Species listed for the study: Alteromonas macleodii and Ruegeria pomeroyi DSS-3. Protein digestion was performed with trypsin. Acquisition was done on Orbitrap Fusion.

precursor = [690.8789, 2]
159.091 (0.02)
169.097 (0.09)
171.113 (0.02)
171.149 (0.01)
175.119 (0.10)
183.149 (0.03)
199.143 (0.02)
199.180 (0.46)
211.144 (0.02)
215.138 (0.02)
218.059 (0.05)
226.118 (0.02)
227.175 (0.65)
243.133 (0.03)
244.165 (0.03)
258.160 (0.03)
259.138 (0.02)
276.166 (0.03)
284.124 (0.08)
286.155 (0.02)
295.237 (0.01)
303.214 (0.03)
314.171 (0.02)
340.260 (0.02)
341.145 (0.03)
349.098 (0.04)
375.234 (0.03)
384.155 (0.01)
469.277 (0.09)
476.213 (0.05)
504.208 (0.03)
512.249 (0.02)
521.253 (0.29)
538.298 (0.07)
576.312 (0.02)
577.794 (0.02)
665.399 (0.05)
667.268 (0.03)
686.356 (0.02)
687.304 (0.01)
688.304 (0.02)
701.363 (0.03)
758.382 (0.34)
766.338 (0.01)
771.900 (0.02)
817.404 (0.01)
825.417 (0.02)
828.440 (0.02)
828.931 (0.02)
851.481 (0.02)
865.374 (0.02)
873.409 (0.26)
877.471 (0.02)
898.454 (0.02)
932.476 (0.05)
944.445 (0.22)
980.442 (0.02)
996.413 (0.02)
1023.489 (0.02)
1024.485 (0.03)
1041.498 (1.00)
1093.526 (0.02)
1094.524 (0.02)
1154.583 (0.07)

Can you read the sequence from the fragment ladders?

Precursor (2+) at m/z 690.8789: neutral mass 1379.743 Da.

Reading from the C-terminal end, the y series starts at water plus a proton (19.018):
y1 175.119: +156.101 = R
y2 276.166: +101.047 = T
y3 375.234: +99.068 = V
y4 538.298: +163.064 = Y
y5 701.363: +163.065 = Y
y6 758.382: +57.019 = G
y7 873.409: +115.027 = D
y8 944.445: +71.036 = A
y9 1041.498: +97.053 = P
y10 1154.583: +113.085 = L/I
Remainder from the last y ion to MH+: 226.17 = maybe L/I + L/I

b ladder, read from the N-terminal end, beginning with a proton (1.007):
b2 227.175: +226.168 = maybe L/I + L/I
b3 340.260: +113.085 = L/I

These steps get as far as <226.168>LPADGYYVTR, leaving the gaps open. Each L may be isoleucine.

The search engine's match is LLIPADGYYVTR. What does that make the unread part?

- LL: calculated 226.168, observed 226.168
The peptide's calculated mass is 1379.745 Da.

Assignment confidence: 99%
Ions assigned: {"175.119": "y1", "276.166": "y2", "375.234": "y3", "538.298": "y4", "701.363": "y5", "758.382": "y6", "873.409": "y7", "944.445": "y8", "1041.498": "y9", "521.253": "y9 2+", "1154.583": "y10", "577.794": "y10 2+", "227.175": "b2", "340.260": "b3", "259.138": "y2-NH3", "1023.489": "y9-H2O", "512.249": "y9-H2O 2+", "199.180": "a2", "169.097": "internal PA", "183.149": "internal IP-CO", "211.144": "internal IP", "284.124": "internal PAD", "341.145": "internal PADG", "384.155": "internal GYY", "504.208": "internal PADGY", "667.268": "internal PADGYY"}